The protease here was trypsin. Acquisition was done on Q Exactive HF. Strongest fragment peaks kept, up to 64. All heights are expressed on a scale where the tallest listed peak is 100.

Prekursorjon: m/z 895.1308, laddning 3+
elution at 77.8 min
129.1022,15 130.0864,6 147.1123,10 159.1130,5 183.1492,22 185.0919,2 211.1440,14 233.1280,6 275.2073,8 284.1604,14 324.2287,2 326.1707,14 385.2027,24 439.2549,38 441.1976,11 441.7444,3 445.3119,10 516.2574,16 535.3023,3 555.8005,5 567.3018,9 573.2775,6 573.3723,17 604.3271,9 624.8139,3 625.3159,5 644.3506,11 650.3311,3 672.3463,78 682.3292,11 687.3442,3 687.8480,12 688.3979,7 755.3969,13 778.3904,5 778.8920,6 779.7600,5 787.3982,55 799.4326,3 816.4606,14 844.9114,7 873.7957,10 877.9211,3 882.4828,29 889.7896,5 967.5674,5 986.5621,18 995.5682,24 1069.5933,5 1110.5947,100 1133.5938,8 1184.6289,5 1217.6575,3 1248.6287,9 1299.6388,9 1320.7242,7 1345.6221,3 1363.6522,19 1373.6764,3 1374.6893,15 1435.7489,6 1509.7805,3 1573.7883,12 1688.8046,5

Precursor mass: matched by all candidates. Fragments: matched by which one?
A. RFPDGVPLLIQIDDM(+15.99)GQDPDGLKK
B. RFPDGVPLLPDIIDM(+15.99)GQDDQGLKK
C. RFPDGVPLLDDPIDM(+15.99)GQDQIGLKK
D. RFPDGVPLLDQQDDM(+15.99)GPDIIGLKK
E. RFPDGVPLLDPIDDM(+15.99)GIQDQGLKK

Candidate E, RFPDGVPLLDPIDDM(+15.99)GIQDQGLKK.

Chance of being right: 99%
Annotated peaks:
1110.5947: b_10
672.3463: b_6
787.3982: y_14^2+
439.2549: int PLLD
882.4828: b_8
385.2027: b_7^2+
995.5682: b_9
183.1492: int PL-CO
1363.6522: y_12
986.5621: y_9
573.3723: y_5
516.2574: b_4
129.1022: y_1-H2O
326.1707: int LDP
211.1440: int PL
816.4606: y_7
755.3969: y_14-CH4SO^2+
1573.7883: y_14
441.1976: int DPID
682.3292: y_12^2+
644.3506: a_6
873.7957: parent-CH4SO^3+
147.1123: y_1
445.3119: y_4
604.3271: b_11^2+
1248.6287: y_11
567.3018: y_10^2+
275.2073: y_2
1133.5938: y_10
688.3979: y_6
844.9114: y_15^2+
1320.7242: b_12
130.0864: y_1-NH3
1435.7489: b_13
778.8920: y_14-NH3^2+
573.2775: b_5
967.5674: a_9
1069.5933: y_10-CH4SO
1184.6289: y_11-CH4SO
555.8005: b_10^2+
1688.8046: y_15
778.3904: y_14-H2O^2+
441.7444: b_8^2+
1509.7805: y_14-CH4SO
624.8139: y_11^2+
650.3311: y_12-CH4SO^2+
799.4326: y_7-NH3
877.9211: b_16^2+
535.3023: y_10-CH4SO^2+
324.2287: int PLL